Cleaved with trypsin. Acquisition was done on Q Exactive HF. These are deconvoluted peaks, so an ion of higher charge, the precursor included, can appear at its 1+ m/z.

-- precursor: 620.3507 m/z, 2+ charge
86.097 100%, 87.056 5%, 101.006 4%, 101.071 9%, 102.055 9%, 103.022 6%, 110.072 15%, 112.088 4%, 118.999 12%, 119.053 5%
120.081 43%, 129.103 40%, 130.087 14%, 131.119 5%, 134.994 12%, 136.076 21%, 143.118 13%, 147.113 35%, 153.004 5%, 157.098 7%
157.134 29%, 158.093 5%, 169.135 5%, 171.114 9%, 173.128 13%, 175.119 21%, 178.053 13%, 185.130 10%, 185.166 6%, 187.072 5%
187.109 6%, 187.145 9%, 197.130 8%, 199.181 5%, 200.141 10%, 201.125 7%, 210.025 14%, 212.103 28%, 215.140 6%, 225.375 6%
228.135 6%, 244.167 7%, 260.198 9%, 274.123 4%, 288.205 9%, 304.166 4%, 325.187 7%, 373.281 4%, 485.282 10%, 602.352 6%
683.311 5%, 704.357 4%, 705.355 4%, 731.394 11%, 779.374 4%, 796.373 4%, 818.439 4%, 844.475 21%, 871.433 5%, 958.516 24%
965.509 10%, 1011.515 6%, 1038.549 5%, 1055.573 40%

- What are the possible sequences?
  ALPNIENDIIK [0.99]

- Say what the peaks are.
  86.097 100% [imm L/I], 87.056 5% [imm N], 101.006 4% [?], 101.071 9% [?], 102.055 9% [imm E], 103.022 6% [?], 110.072 15% [?], 112.088 4% [?], 118.999 12% [?], 119.053 5% [?]
120.081 43% [?], 129.103 40% [y1-H2O], 130.087 14% [y1-NH3], 131.119 5% [?], 134.994 12% [?], 136.076 21% [?], 143.118 13% [?], 147.113 35% [y1], 153.004 5% [?], 157.098 7% [?]
157.134 29% [a2], 158.093 5% [?], 169.135 5% [?], 171.114 9% [?], 173.128 13% [?], 175.119 21% [?], 178.053 13% [?], 185.130 10% [b2], 185.166 6% [?], 187.072 5% [?]
187.109 6% [?], 187.145 9% [?], 197.130 8% [?], 199.181 5% [?], 200.141 10% [?], 201.125 7% [?], 210.025 14% [?], 212.103 28% [?], 215.140 6% [?], 225.375 6% [?]
228.135 6% [?], 244.167 7% [?], 260.198 9% [y2], 274.123 4% [?], 288.205 9% [?], 304.166 4% [?], 325.187 7% [LPN internal], 373.281 4% [y3], 485.282 10% [?], 602.352 6% [y5]
683.311 5% [?], 704.357 4% [?], 705.355 4% [?], 731.394 11% [y6], 779.374 4% [?], 796.373 4% [?], 818.439 4% [?], 844.475 21% [y7], 871.433 5% [?], 958.516 24% [y8]
965.509 10% [?], 1011.515 6% [?], 1038.549 5% [y9-NH3], 1055.573 40% [y9]

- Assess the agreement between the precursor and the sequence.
  -0.2 ppm, based on a calculated m/z of 620.3508.